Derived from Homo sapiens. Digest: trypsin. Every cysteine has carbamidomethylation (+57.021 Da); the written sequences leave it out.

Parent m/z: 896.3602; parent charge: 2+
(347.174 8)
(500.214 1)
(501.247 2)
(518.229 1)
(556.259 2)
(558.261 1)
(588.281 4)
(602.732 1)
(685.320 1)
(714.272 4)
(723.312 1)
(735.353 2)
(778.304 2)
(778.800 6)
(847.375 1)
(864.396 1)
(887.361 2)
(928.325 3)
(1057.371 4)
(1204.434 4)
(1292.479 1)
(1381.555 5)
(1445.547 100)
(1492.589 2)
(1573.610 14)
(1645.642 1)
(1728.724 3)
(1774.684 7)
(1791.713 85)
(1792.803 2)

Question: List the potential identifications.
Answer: FAQPGSFEY[Phospho]EYAM[Oxidation]R
Confidence in the match: 0.98

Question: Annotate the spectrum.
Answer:
556.259: y4
928.325: y6
1057.371: y7
1204.434: y8
602.732: y8(2+)
1445.547: y11
1573.610: y12
347.174: b3
501.247: b5
588.281: b6
735.353: b7
864.396: b8
1381.555: y11-CH4SO
714.272: y11-H2O(2+)
778.304: y12-H2O(2+)
778.800: y12-NH3(2+)
847.375: precursor-H3PO4(2+)
887.361: precursor-H2O(2+)
1791.713: precursor
518.229: int. PGSFE

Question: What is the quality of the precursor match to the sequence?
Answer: Compared with the calculated m/z (896.3578), the error amounts to +2.6 ppm.